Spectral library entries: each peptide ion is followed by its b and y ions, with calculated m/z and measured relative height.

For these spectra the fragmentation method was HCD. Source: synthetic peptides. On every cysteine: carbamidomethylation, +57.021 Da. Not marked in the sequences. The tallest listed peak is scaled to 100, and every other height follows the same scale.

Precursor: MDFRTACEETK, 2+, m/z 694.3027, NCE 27
<peaks>
147.113; 9 y1
247.075; 2 b2
248.160; 17 y2
377.203; 3 y3
570.726; 3 b9^2
571.269; 100 y9^2
628.782; 2 y10^2
1011.402; 6 b8
1140.445; 21 b9
1241.493; 5 b10
</peaks>

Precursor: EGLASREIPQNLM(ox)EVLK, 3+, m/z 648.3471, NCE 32
<peaks>
147.113; 40 y1
187.071; 34 b2
260.197; 35 y2
300.155; 13 b3
359.265; 15 y3
371.193; 4 b4
372.188; 6 b7^2
488.308; 13 y4
544.294; 100 y9^2
598.307; 6 b11^2
614.326; 7 b6
635.343; 41 y5
728.367; 4 b13^2
743.368; 54 b7
748.427; 27 y6
786.924; 35 y13^2
822.443; 67 y14^2
856.452; 84 b8
862.470; 73 y7
878.985; 13 y15^2
907.496; 16 y16^2
990.529; 23 y8
1081.564; 6 b10
1087.582; 64 y9
</peaks>

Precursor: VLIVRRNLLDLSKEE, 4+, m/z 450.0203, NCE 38
<peaks>
148.060; 74 y1
213.160; 28 b2
277.103; 12 y2
369.261; 10 b6^2
405.198; 25 y3
426.282; 18 b7^2
458.256; 11 y11^3
492.230; 37 y4
528.974; 17 y13^3
566.668; 17 y14^3
596.880; 100 b10^2
605.314; 11 y5
720.341; 6 y6
</peaks>

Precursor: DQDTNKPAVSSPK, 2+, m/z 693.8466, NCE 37
<peaks>
147.113; 13 y1
244.093; 39 b2
244.166; 73 y2
331.198; 19 y3
359.120; 21 b3
407.245; 2 y8^2
418.230; 19 y4
460.167; 11 b4
464.267; 1 y9^2
514.790; 5 y10^2
517.298; 9 y5
572.304; 7 y11^2
574.210; 4 b5
588.335; 7 y6
636.333; 5 y12^2
685.388; 100 y7
702.305; 2 b6
813.483; 17 y8
870.395; 4 b8
927.526; 15 y9
969.464; 3 b9
1028.573; 13 y10
1056.496; 1 b10
1143.600; 17 y11
</peaks>

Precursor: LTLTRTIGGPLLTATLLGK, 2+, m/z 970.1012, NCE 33
<peaks>
147.113; 50 y1
204.134; 100 y2
215.139; 47 b2
317.218; 100 y3
430.302; 21 y4
505.803; 41 b10^2
531.350; 16 y5
562.345; 44 b11^2
585.372; 15 b5
618.887; 41 b12^2
669.411; 26 b13^2
703.435; 13 y7
755.454; 16 b15^2
799.504; 21 b7
856.525; 21 b8
913.547; 22 b9
1123.683; 58 b11
1236.767; 54 b12
1337.815; 17 b13
1622.984; 19 b16
</peaks>

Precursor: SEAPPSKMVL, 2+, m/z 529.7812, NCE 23
<peaks>
132.102; 35 y1
217.082; 53 b2
231.170; 7 y2
288.119; 46 b3
385.172; 5 b4
386.225; 96 y7^2
414.700; 12 b8^2
421.744; 39 y8^2
674.391; 27 y6
697.352; 6 b7
771.443; 100 y7
828.392; 41 b8
842.480; 27 y8
927.460; 46 b9
</peaks>

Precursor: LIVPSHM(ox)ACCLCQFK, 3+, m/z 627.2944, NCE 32
<peaks>
147.113; 10 y1
227.175; 100 b2
294.181; 18 y2
326.244; 8 b3
422.240; 8 y3
508.212; 1 y7^2
582.270; 20 y4
617.248; 4 y9^2
685.777; 32 y10^2
695.354; 7 y5
729.293; 15 y11^2
777.820; 79 y12^2
827.354; 43 y13^2
855.385; 9 y6
883.896; 2 y14^2
1015.416; 10 y7
1086.453; 21 y8
1233.488; 13 y9
1457.579; 2 y11
</peaks>

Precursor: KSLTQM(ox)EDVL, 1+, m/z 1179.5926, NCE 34
<peaks>
216.134; 6 b2
329.218; 13 b3
558.325; 54 b5
622.275; 8 y5
705.360; 22 b6
750.334; 10 y6
834.403; 27 b7
851.382; 7 y7
949.430; 100 b8
1048.498; 63 b9
</peaks>

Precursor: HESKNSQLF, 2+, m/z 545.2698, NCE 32
<peaks>
166.086; 65 y1
267.109; 100 b2
279.170; 47 y2
342.159; 18 b6^2
354.141; 11 b3
406.188; 32 b7^2
462.730; 59 b8^2
482.236; 27 b4
596.279; 23 b5
683.311; 16 b6
811.369; 57 b7
823.431; 45 y7
952.473; 34 y8
</peaks>

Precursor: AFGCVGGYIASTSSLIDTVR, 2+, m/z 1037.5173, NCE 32
<peaks>
175.119; 14 y1
219.113; 19 b2
274.187; 5 y2
276.134; 13 b3
375.235; 36 y3
436.165; 18 b4
490.262; 21 y4
535.233; 8 b5
592.255; 4 b6
603.346; 14 y5
649.276; 5 b7
716.430; 6 y6
803.462; 11 y7
812.340; 11 b8
890.494; 19 y8
925.424; 5 b9
991.542; 23 y9
996.461; 3 b10
1078.574; 57 y10
1149.611; 100 y11
1262.695; 56 y12
1425.758; 15 y13
1482.780; 18 y14
1539.801; 52 y15
1638.870; 9 y16
</peaks>

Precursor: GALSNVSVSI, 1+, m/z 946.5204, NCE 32
<peaks>
129.066; 5 b2
132.102; 3 y1
219.134; 40 y2
242.150; 65 b3
318.202; 7 y3
329.182; 50 b4
405.234; 3 y4
443.225; 32 b5
504.303; 4 y5
542.293; 100 b6
629.325; 43 b7
728.394; 15 b8
815.426; 4 b9
</peaks>

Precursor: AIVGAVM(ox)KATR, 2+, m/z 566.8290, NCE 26
<peaks>
175.119; 4 y1
185.128; 34 b2
276.167; 3 y2
284.197; 8 b3
311.671; 1 y5^2
341.218; 4 b4
347.204; 5 y3
361.205; 1 y6^2
393.731; 1 b8^2
396.723; 3 y7^2
412.255; 6 b5
425.234; 27 y8^2
474.768; 100 y9^2
511.324; 2 b6
531.310; 9 y10^2
622.334; 8 y5
658.359; 1 b7
721.403; 9 y6
786.454; 2 b8
792.440; 5 y7
849.461; 27 y8
857.491; 1 b9
948.530; 19 y9
958.539; 1 b10
</peaks>